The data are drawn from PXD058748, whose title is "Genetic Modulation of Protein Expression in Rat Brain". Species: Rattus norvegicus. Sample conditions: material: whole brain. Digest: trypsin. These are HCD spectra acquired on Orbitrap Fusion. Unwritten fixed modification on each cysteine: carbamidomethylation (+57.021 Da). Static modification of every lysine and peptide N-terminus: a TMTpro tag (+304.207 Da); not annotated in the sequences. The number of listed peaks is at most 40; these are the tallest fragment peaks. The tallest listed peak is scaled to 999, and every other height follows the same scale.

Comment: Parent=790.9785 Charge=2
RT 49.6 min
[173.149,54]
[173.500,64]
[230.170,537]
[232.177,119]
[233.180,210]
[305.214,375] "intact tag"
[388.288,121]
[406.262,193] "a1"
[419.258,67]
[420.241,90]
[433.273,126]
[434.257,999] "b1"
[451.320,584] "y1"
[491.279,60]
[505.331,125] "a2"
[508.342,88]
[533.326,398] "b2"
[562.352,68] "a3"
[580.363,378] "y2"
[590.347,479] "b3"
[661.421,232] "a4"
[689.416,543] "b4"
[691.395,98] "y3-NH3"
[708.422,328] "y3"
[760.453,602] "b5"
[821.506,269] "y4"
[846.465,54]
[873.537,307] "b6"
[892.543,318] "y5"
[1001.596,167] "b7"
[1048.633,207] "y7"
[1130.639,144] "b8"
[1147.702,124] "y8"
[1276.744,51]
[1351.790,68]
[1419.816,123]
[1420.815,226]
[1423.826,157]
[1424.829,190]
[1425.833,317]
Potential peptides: {"EVGVALQEK": "almost certain, 99%"}
Mods: only the fixed ones
Formula: C58[13C]14H123N13[15N]4O21
Observed mass: 1579.942 Da